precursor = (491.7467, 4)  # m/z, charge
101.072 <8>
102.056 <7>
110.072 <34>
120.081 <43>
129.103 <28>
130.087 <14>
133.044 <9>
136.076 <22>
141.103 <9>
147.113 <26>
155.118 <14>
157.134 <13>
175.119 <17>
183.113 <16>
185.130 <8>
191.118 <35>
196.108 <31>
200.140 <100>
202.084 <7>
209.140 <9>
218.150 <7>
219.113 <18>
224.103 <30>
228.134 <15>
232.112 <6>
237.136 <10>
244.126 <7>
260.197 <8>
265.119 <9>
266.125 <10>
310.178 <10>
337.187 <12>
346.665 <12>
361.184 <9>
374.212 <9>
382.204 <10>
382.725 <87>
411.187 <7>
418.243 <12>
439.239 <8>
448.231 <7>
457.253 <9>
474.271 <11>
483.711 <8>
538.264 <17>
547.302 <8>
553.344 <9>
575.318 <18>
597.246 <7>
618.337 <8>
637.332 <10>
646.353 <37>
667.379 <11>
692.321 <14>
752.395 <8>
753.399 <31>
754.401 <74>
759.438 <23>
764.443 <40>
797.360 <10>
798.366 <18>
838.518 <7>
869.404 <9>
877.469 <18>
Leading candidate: GAHPSM[Oxidation]SQEGQTNLHLLK, probability 90%
PTMs: oxidation on M6
Molecular formula: C82H134N26O28S
Theoretical neutral mass: 1962.9582 Da
Precursor mass error: -0.2 ppm
Explained intensity: 13%
Cleavages seen: 5 of 17
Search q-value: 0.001
From protein: Isoform 6 of Titin (TTN, Q8WZ42-6)
Species: Homo sapiens
Annotated peaks:
147.11 → y1
260.20 → y2
838.52 → y7
266.13 → b3
597.25 → b6
129.10 → y1-H2O
130.09 → y1-NH3
101.07 → a2
102.06 → imm E
110.07 → imm H

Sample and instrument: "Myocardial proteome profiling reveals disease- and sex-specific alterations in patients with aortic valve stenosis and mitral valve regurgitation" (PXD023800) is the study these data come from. The origin of the sample is Homo sapiens. Conditions of this sample: run type: pooled QC; method: Q Exactive HF-X, label-free data-dependent acquisition, unfractionated. Digestion protease: trypsin. The spectra were recorded with HCD fragmentation.